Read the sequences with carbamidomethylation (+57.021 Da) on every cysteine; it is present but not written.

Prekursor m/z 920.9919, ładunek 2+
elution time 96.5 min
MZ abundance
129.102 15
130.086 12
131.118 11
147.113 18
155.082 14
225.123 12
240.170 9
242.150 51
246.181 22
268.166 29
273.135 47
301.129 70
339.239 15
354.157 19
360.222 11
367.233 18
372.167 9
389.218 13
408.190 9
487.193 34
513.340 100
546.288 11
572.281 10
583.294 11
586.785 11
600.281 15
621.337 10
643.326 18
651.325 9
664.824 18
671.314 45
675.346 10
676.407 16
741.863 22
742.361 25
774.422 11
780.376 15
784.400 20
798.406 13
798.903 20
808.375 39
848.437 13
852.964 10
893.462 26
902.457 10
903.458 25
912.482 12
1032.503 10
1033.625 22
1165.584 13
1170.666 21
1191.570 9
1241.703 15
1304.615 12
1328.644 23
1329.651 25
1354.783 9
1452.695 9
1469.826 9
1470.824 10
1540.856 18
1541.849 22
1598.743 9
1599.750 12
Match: HYADLAHLPFYPGLVK
Estimated probability: 99%
Not ruled out: none in contention
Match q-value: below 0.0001; Precursor neutral mass: 1839.969 Da
Labelled peaks: 129.102 y1-H2O, 130.086 y1-NH3, 147.113 y1, 155.082 internal PG, 246.181 y2, 268.166 internal PGL, 273.135 a2, 301.129 b2, 354.157 b3-H2O, 367.233 internal PGLV, 372.167 b3, 408.190 internal PFY, 487.193 b4, 513.340 y5, 572.281 a5, 583.294 b10++, 600.281 b5, 664.824 b11++, 671.314 b6, 676.407 y6, 741.863 b13++, 742.361 b13++ M+1, 780.376 a7, 798.406 b14++, 798.903 b14++ M+1, 808.375 b7, 903.458 b8-H2O, 912.482 parent-NH3++, 1165.584 b10, 1170.666 y10, 1241.703 y11, 1328.644 b11, 1329.651 b11 M+1, 1354.783 y12, 1469.826 y13, 1470.824 y13 M+1, 1540.856 y14, 1541.849 y14 M+1

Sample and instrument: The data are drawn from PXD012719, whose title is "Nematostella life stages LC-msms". This sample is of Nematostella vectensis origin. The enzyme used for digestion was trypsin. The spectra come from Q Exactive, and fragmentation was by HCD.